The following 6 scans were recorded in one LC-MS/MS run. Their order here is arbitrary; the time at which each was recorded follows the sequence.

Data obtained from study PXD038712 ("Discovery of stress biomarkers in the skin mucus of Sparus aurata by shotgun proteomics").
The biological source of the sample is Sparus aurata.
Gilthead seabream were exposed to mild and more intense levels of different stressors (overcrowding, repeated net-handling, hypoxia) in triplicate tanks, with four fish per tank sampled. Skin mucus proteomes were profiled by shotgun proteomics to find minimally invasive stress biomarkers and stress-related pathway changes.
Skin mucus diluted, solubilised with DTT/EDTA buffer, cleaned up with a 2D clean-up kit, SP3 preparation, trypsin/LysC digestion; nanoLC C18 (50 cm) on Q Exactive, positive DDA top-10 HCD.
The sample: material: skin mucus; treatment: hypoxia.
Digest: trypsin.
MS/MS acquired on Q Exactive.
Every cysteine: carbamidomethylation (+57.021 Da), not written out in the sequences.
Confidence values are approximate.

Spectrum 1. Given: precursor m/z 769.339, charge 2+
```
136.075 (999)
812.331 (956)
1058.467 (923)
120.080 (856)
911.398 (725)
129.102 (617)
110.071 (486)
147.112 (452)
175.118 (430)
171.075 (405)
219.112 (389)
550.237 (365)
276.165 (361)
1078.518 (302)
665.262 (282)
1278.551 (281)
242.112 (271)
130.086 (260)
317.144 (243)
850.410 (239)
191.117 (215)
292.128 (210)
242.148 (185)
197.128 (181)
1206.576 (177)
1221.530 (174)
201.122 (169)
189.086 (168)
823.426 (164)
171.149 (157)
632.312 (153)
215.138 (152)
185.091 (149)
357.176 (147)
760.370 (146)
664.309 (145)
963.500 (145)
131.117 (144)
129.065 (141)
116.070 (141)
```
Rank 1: STAGYFVFDNTCR
Confidence in the match: 0.99
Not ruled out: none
Matched peaks: 175.118 (y(1) +R), 550.237 (y(4) +NTC), 665.262 (y(5) +D), 812.331 (y(6) +F), 911.398 (y(7) +V), 1058.467 (y(8) +F), 1221.530 (y(9) +Y), 1278.551 (y(10) +G), 189.086 (b(2) +ST), 317.144 (b(4) +AG), 171.075 (b(2)-H2O), 242.112 (b(3)-H2O), 129.065 (internal AG), 292.128 (internal AGY), 120.080 (Imm-F), 136.075 (Imm-Y)
Eluted at 93.1 min

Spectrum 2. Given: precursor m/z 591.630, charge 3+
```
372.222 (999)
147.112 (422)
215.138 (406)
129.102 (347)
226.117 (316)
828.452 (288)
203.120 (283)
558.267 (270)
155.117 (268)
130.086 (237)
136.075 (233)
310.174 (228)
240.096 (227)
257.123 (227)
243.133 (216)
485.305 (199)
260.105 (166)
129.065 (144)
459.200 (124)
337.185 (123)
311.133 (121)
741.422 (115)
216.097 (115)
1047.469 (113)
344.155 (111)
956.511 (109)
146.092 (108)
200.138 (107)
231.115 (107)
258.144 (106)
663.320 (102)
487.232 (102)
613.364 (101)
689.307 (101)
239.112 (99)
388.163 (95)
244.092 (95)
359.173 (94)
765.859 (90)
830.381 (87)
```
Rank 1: VMQQAMQQSQQLPQK
Confidence in the match: 0.99
Not ruled out: none
Matched peaks: 147.112 (y(1) +K), 372.222 (y(3) +PQ), 485.305 (y(4) +L), 613.364 (y(5) +Q), 741.422 (y(6) +Q), 828.452 (y(7) +S), 956.511 (y(8) +Q), 231.115 (b(2) +VM), 359.173 (b(3) +Q), 487.232 (b(4) +Q), 558.267 (b(5) +A), 689.307 (b(6) +M), 129.102 (y(1)-H2O), 130.086 (y(1)-NH3), 258.144 (y(2)-NH3), 203.120 (a(2)), 216.097 (internal QS), 226.117 (internal PQ), 257.123 (internal QQ), 260.105 (internal MQ), 344.155 (internal QQS), 388.163 (internal MQQ), 459.200 (internal MQQA)
Eluted at 40.5 min

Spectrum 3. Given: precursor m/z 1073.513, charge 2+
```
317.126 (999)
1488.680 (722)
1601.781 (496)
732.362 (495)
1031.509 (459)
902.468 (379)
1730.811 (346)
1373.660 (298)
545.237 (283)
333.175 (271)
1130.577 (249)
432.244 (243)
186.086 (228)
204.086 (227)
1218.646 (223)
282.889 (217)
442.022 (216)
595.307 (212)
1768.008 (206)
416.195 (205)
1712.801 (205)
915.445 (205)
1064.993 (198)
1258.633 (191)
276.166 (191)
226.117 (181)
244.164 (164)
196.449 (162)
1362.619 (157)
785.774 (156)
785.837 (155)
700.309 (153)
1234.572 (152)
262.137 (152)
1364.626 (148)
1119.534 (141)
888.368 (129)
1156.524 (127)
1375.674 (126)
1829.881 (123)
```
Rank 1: MGQVEIDDQVEGLHYVADK
Confidence in the match: 0.99
Not ruled out: none
Matched peaks: 262.137 (y(2) +DK), 333.175 (y(3) +A), 432.244 (y(4) +V), 595.307 (y(5) +Y), 732.362 (y(6) +H), 902.468 (y(8) +GL), 1031.509 (y(9) +E), 1130.577 (y(10) +V), 1258.633 (y(11) +Q), 1373.660 (y(12) +D), 1488.680 (y(13) +D), 1601.781 (y(14) +I), 1730.811 (y(15) +E), 1829.881 (y(16) +V), 915.445 (y(16)++), 317.126 (b(3) +MGQ), 416.195 (b(4) +V), 545.237 (b(5) +E), 888.368 (b(8) +IDD), 1712.801 (y(15)-H2O), 1064.993 (parent-NH3++), 186.086 (internal GQ)
Eluted at 90.5 min

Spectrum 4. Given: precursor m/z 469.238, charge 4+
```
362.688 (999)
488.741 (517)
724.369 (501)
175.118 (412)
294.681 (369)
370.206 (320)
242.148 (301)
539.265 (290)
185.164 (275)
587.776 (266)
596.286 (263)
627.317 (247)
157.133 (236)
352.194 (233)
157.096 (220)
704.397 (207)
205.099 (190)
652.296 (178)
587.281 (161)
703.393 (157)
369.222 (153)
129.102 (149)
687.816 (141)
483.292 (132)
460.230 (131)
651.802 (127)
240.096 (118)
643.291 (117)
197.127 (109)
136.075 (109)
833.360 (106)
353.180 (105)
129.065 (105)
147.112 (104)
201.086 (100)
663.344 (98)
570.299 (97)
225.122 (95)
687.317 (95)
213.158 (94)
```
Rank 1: IQQLAENTGTDDERKR
Confidence in the match: 0.99
Not ruled out: none
Matched peaks: 175.118 (y(1) +R), 294.681 (y(4)++ +ERK), 352.194 (y(5)++ +D), 460.230 (y(7)++ +TD), 488.741 (y(8)++ +G), 539.265 (y(9)++ +T), 596.286 (y(10)++ +N), 242.148 (b(2) +IQ), 370.206 (b(3) +Q), 483.292 (b(4) +L), 587.281 (y(10)-H2O++), 587.776 (y(10)-NH3++), 651.802 (y(11)-H2O++), 652.296 (y(11)-NH3++), 687.317 (y(12)-H2O++), 687.816 (y(12)-NH3++), 225.122 (b(2)-NH3), 353.180 (b(3)-NH3), 201.086 (internal AE)
Eluted at 23.0 min

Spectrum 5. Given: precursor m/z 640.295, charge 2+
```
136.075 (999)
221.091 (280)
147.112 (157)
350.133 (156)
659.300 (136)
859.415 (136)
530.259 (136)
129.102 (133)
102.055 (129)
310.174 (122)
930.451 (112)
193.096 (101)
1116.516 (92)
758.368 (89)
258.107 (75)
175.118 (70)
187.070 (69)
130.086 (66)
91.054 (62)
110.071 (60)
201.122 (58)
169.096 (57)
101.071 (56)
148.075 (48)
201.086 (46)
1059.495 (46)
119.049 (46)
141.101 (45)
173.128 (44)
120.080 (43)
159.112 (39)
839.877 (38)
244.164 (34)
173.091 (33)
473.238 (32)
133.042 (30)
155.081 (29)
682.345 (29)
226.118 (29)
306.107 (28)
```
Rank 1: YGEATVEGYYK
Confidence in the match: 0.99
Not ruled out: none
Matched peaks: 147.112 (y(1) +K), 310.174 (y(2) +Y), 473.238 (y(3) +Y), 530.259 (y(4) +G), 659.300 (y(5) +E), 758.368 (y(6) +V), 859.415 (y(7) +T), 930.451 (y(8) +A), 1059.495 (y(9) +E), 1116.516 (y(10) +G), 221.091 (b(2) +YG), 350.133 (b(3) +E), 129.102 (y(1)-H2O), 130.086 (y(1)-NH3), 193.096 (a(2)), 155.081 (internal AT-H2O), 173.091 (internal AT), 173.128 (internal TV-CO), 187.070 (internal GE), 201.086 (internal EA), 201.122 (internal TV), 258.107 (internal GEA), 102.055 (Imm-E), 136.075 (Imm-Y)
Eluted at 55.1 min

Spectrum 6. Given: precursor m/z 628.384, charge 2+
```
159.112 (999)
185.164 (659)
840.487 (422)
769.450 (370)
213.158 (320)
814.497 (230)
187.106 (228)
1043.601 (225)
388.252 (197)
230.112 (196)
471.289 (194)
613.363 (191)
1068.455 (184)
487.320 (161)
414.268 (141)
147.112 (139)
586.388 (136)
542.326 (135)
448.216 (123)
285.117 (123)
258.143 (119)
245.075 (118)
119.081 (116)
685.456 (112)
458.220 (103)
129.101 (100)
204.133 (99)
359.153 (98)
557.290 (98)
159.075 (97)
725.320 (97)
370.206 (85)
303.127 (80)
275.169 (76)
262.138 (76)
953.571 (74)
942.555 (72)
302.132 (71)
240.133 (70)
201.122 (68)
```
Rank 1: IVTQEVVVLQK
Confidence in the match: 0.99
Not ruled out: none
Matched peaks: 147.112 (y(1) +K), 275.169 (y(2) +Q), 388.252 (y(3) +L), 487.320 (y(4) +V), 586.388 (y(5) +V), 685.456 (y(6) +V), 814.497 (y(7) +E), 942.555 (y(8) +Q), 1043.601 (y(9) +T), 213.158 (b(2) +IV), 129.101 (y(1)-H2O), 258.143 (y(2)-NH3), 185.164 (a(2)), 359.153 (internal TQE), 458.220 (internal VTQE)
Likely interfering peptide: GTGSIAGVAAGPLGK, 2+, precursor 628.35. Ions: 159.075 (b(2)), 204.133 (y(2)), 303.127 (b(4)), 414.268 (y(4)), 471.289 (y(5)), 542.326 (y(6)), 613.363 (y(7)), 769.450 (y(9)), 840.487 (y(10)), 953.571 (y(11))
Eluted at 65.3 min